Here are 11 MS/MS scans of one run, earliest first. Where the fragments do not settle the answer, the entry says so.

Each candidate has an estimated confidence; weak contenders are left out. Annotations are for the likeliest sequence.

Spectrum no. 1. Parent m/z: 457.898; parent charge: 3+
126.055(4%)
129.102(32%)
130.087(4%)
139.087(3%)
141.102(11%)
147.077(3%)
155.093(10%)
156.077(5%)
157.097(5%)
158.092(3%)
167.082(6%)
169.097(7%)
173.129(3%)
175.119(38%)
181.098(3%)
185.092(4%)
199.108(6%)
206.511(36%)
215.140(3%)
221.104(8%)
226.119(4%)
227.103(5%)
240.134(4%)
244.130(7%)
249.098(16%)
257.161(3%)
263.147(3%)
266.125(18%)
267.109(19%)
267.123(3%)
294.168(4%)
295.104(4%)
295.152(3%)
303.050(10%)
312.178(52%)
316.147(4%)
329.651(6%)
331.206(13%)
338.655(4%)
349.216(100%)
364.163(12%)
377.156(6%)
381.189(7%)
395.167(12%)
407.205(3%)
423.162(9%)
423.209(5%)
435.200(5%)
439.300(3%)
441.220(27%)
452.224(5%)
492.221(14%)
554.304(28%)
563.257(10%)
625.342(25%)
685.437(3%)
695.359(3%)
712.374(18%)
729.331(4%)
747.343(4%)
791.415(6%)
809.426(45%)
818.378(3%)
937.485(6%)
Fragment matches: 175.119 [y1 +R]; 312.178 [y2 +H]; 441.220 [y3 +E]; 554.304 [y4 +L]; 625.342 [y5 +A]; 712.374 [y6 +S]; 809.426 [y7 +P]; 937.485 [y8 +Q]; 169.097 [b2 +AP]; 435.200 [b4 +EH]; 563.257 [b5 +Q]; 747.343 [b7 +PS]; 818.378 [b8 +A]; 158.092 [y1-NH3]; 294.168 [y2-H2O]; 295.152 [y2-NH3]; 423.209 [y3-H2O]; 791.415 [y7-H2O]; 729.331 [b7-H2O]; 141.102 [a2]; 407.205 [a4]; 452.224 [precursor-NH3 3+]; 157.097 [int(PS-CO)]; 167.082 [int(PS-H2O)]; 185.092 [int(PS)]; 199.108 [int(PE-CO)]; 226.119 [int(QP)]; 227.103 [int(PE)]; 249.098 [int(EH-H2O)]; 266.125 [int(HQ)]; 267.109 [int(EH)]; 364.163 [int(PEH)]; 377.156 [int(EHQ-H2O)]; 395.167 [int(EHQ)]; 492.221 [int(PEHQ)]
Possible identities:
* APEHQPSALEHR, 99%

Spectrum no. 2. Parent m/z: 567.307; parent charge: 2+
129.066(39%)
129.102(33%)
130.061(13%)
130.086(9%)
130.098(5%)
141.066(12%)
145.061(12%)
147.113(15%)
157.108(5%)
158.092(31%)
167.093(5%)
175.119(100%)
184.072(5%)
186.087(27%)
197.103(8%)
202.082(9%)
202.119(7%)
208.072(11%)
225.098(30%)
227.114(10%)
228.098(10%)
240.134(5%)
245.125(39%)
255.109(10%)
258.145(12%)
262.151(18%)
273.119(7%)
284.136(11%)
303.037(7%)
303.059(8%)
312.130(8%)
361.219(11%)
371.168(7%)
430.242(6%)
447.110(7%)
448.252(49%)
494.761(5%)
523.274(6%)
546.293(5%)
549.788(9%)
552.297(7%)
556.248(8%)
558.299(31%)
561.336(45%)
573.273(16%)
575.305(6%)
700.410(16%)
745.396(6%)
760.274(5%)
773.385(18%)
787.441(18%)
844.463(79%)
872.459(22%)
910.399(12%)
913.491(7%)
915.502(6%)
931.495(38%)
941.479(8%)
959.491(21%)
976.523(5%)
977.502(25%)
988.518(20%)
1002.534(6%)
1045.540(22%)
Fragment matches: 175.119 [y1 +R]; 262.151 [y2 +S]; 361.219 [y3 +V]; 448.252 [y4 +S]; 561.336 [y5 +I]; 129.066 [b2 +AG]; 186.087 [b3 +G]; 273.119 [b4 +S]; 573.273 [b7 +GSR]; 773.385 [b9 +IS]; 872.459 [b10 +V]; 959.491 [b11 +S]; 157.108 [y1-H2O]; 245.125 [y2-NH3]; 430.242 [y4-H2O]; 700.410 [y6-NH3]; 787.441 [y7-NH3]; 844.463 [y8-NH3]; 931.495 [y9-NH3]; 988.518 [y10-NH3]; 494.761 [y10-NH3 2+]; 1045.540 [y11-NH3]; 523.274 [y11-NH3 2+]; 255.109 [b4-H2O]; 312.130 [b5-H2O]; 556.248 [b7-NH3]; 941.479 [b11-H2O]; 158.092 [a3]; 745.396 [a9]; 558.299 [precursor-H2O 2+]; 145.061 [int(GS)]; 184.072 [int(GGS-H2O)]; 202.082 [int(GGS)]
Possible identities:
* AGGSGSRISVSR, 99%

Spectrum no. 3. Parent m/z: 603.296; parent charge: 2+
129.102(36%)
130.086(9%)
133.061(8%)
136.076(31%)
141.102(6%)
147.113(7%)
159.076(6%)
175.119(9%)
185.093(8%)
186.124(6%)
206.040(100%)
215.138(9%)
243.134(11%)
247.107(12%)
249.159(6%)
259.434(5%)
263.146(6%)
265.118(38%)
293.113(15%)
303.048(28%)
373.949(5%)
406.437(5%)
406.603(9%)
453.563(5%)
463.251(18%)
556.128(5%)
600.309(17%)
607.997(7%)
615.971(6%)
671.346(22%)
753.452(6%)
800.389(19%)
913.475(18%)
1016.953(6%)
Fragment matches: 147.113 [y1 +K]; 463.251 [y5]; 600.309 [y6 +H]; 671.346 [y7 +A]; 800.389 [y8 +E]; 913.475 [y9 +I]; 293.113 [b2 +EY]; 129.102 [y1-H2O]; 130.086 [y1-NH3]; 265.118 [a2]; 136.076 [Y immonium]
Possible identities:
* EYIEAHGTGTK, 99%

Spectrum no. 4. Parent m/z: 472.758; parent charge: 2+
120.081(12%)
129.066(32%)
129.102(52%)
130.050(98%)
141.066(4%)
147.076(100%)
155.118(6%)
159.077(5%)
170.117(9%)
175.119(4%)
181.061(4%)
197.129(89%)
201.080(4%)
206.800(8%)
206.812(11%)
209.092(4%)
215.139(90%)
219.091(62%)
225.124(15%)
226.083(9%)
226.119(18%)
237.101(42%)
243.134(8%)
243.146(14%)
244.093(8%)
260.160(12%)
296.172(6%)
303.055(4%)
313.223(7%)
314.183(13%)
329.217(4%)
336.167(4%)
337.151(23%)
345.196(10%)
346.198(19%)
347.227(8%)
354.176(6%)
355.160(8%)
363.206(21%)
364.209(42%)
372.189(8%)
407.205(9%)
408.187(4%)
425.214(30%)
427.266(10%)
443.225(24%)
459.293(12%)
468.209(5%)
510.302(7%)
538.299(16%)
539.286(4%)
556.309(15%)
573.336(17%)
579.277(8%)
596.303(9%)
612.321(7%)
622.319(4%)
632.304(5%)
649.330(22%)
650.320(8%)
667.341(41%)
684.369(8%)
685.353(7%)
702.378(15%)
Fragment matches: 147.076 [y1 +Q]; 260.160 [y2 +I]; 459.293 [y4 +KA]; 573.336 [y5 +N]; 702.378 [y6 +E]; 243.134 [b2 +EI]; 685.353 [b6]; 129.066 [y1-H2O]; 130.050 [y1-NH3]; 556.309 [y5-NH3]; 684.369 [y6-H2O]; 225.124 [b2-H2O]; 468.209 [b4-H2O]; 596.303 [b5-H2O]; 667.341 [b6-H2O]; 215.139 [a2]; 313.223 [int(KAI)]; 314.183 [int(NKA)]; 354.176 [int(ENK-H2O)]; 372.189 [int(ENK)]; 427.266 [int(NKAI)]; 443.225 [int(ENKA)]
Possible identities:
* EIENKAIQ, 99%

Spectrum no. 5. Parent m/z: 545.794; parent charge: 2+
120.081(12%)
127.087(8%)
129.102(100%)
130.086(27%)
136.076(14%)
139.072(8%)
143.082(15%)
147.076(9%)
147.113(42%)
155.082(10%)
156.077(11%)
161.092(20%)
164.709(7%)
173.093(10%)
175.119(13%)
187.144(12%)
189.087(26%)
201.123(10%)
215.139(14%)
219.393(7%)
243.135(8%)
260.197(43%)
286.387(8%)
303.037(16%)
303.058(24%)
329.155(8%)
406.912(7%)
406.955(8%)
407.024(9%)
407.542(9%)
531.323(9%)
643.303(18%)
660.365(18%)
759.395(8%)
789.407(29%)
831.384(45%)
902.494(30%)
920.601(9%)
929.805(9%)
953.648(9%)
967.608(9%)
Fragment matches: 147.113 [y1 +K]; 260.197 [y2 +I]; 531.323 [y4 +RD]; 660.365 [y5 +E]; 789.407 [y6 +E]; 902.494 [y7 +L]; 189.087 [b2 +ST]; 831.384 [b7]; 129.102 [y1-H2O]; 130.086 [y1-NH3]; 161.092 [a2]; 187.144 [int(TL-CO)]; 215.139 [int(TL)]; 243.135 [int(LE)]
Possible identities:
* STLEERDIK, 99%

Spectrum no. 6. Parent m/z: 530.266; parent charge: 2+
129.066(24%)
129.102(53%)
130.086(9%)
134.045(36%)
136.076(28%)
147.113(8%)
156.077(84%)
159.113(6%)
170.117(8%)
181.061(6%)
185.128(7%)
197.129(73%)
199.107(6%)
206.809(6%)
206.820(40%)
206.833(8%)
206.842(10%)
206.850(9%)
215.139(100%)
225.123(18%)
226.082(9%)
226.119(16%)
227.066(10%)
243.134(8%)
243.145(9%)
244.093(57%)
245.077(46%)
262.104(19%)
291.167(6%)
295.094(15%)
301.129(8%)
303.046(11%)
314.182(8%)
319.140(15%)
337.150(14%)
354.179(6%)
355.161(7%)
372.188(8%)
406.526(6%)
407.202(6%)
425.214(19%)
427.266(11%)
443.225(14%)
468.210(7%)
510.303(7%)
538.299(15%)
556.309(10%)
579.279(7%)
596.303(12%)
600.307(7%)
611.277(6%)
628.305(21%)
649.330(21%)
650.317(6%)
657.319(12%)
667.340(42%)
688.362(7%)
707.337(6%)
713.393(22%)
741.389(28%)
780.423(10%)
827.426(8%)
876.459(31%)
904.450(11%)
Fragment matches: 134.045 [y1 +D]; 262.104 [y2 +Q]; 688.362 [y6]; 243.134 [b2 +EI]; 244.093 [y2-H2O]; 245.077 [y2-NH3]; 556.309 [y5-H2O]; 225.123 [b2-H2O]; 468.210 [b4-H2O]; 596.303 [b5-H2O]; 667.340 [b6-H2O]; 780.423 [b7-H2O]; 215.139 [a2]; 314.182 [int(NKA)]; 354.179 [int(ENK-H2O)]; 372.188 [int(ENK)]; 427.266 [int(NKAI)]; 443.225 [int(ENKA)]
Possible identities:
* EIENKAIQD, 90%

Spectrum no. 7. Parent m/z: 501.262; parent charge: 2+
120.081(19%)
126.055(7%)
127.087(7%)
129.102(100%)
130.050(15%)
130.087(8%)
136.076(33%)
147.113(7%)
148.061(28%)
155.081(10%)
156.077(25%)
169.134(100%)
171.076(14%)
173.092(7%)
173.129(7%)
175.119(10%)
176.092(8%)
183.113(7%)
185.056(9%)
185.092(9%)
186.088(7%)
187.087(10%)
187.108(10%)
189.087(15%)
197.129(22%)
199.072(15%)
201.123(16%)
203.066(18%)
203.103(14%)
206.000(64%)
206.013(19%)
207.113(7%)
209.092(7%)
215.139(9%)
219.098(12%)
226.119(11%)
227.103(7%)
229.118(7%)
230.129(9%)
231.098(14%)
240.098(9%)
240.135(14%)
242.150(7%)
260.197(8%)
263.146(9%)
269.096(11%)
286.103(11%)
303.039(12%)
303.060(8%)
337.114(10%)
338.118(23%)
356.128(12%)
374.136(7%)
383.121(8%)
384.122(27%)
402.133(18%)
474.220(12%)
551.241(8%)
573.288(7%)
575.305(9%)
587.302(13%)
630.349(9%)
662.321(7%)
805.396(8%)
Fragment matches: 148.061 [y1 +E]; 219.098 [y2 +A]; 575.305 [y5 +KDL]; 805.396 [y7 +TE]; 197.129 [b2 +PV]; 130.050 [y1-H2O]; 169.134 [a2]
Possible identities:
* PVTEKDLAE, 55%

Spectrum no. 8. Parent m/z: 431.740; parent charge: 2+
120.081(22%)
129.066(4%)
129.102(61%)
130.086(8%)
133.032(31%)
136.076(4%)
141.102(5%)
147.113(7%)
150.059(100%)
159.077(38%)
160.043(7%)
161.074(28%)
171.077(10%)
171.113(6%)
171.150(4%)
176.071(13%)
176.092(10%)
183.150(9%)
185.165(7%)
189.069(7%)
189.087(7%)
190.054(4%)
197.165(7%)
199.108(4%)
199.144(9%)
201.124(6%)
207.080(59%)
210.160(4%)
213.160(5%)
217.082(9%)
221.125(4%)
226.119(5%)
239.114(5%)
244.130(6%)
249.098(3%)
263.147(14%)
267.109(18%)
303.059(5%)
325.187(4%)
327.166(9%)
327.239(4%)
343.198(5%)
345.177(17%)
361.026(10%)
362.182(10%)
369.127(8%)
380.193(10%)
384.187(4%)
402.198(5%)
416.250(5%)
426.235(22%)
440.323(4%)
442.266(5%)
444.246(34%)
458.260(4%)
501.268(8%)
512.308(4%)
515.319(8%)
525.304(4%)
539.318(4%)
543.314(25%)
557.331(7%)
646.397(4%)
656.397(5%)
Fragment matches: -
Possible identities: unassigned

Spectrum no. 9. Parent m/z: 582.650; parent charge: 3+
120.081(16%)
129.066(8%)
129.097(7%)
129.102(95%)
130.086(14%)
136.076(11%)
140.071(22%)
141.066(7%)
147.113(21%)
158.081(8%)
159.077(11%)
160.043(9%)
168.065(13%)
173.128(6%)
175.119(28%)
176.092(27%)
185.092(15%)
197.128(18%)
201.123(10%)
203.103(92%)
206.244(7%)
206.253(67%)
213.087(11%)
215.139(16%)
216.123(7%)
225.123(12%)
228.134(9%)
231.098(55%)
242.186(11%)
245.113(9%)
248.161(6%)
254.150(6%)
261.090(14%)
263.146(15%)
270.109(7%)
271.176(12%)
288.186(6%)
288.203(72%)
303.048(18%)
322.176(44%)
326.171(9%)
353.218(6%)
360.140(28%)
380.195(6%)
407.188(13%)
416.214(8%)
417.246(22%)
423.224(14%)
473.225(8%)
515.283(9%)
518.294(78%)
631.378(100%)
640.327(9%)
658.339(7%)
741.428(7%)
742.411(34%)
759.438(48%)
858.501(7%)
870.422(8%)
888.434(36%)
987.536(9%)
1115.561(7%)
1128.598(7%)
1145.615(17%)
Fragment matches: 175.119 [y1 +R]; 288.203 [y2 +L]; 417.246 [y3 +E]; 518.294 [y4 +T]; 631.378 [y5 +L]; 759.438 [y6 +Q]; 858.501 [y7 +V]; 1145.615 [y10 +GTE]; 231.098 [b2 +TE]; 360.140 [b3 +E]; 473.225 [b4 +L]; 658.339 [b6 +KG]; 380.195 [b7 2+ +T]; 888.434 [b8 +E]; 1115.561 [b10 +VQ]; 271.176 [y2-NH3]; 741.428 [y6-H2O]; 742.411 [y6-NH3]; 1128.598 [y10-NH3]; 213.087 [b2-H2O]; 640.327 [b6-H2O]; 870.422 [b8-H2O]; 203.103 [a2]; 141.066 [int(GT-H2O)]; 159.077 [int(GT)]; 197.128 [int(LT-H2O)]; 215.139 [int(LT)]; 228.134 [int(VQ)]; 242.186 [int(LK)]; 416.214 [int(KGTE)]
Possible identities:
* TEELKGTEVQLTELR, 99%

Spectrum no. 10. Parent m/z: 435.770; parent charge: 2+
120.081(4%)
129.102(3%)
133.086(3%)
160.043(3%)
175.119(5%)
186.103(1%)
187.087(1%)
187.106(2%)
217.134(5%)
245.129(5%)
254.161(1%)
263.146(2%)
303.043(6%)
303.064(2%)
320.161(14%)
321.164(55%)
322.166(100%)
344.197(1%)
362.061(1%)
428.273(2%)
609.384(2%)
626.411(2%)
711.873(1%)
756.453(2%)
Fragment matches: 175.119 [y1 +R]; 428.273 [y3 +PR]; 626.411 [y5 +VV]; 245.129 [b2 +PF]; 344.197 [b3 +V]; 609.384 [y5-NH3]; 756.453 [y6-NH3]; 217.134 [a2]; 120.081 [F immonium]
Possible identities:
* PFVVPRR, 60%

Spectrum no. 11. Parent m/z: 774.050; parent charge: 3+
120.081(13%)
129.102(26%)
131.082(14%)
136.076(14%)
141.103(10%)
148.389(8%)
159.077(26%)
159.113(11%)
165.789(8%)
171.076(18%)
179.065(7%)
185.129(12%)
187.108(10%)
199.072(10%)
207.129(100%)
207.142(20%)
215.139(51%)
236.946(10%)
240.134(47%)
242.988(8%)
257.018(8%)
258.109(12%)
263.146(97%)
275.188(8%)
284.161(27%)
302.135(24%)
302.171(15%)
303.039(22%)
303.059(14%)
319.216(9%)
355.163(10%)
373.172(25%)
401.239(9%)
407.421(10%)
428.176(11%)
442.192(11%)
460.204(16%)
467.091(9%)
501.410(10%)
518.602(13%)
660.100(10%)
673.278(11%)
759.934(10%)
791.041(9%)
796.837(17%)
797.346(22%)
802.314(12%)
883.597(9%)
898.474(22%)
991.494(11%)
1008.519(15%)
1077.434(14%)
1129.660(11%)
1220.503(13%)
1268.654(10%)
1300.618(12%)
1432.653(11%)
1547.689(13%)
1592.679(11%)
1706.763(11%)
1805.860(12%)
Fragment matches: 215.139 [y2 +VP]; 1129.660 [y11]; 159.077 [b2 +AS]; 373.172 [b4 +VD]; 460.204 [b5 +S]; 1077.434 [b11]; 1592.679 [b17]; 796.837 [b17 2+]; 240.134 [b3-H2O]; 355.163 [b4-H2O]; 442.192 [b5-H2O]; 673.278 [b8-H2O]; 802.314 [b9-H2O]; 131.082 [a2]; 284.161 [int(STL-H2O)]; 302.135 [int(SVD)]; 302.171 [int(STL)]; 401.239 [int(LVST)]; 797.346 [b17 2+ isotope]
Possible identities:
* ASVDSGSSEEQGGSSRALVSTLVP, 90%

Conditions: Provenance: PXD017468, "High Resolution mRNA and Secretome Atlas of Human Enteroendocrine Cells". This one is from Homo sapiens. The sample: material: organoid conditioned medium; treatment: forskolin; dose: 10 µM; time: 24 h secretion after 5 days differentiation; extract: 10 kDa filtrate, endogenous peptides. Proteolytic enzyme: trypsin. Instrument: Q Exactive HF; fragmentation: HCD.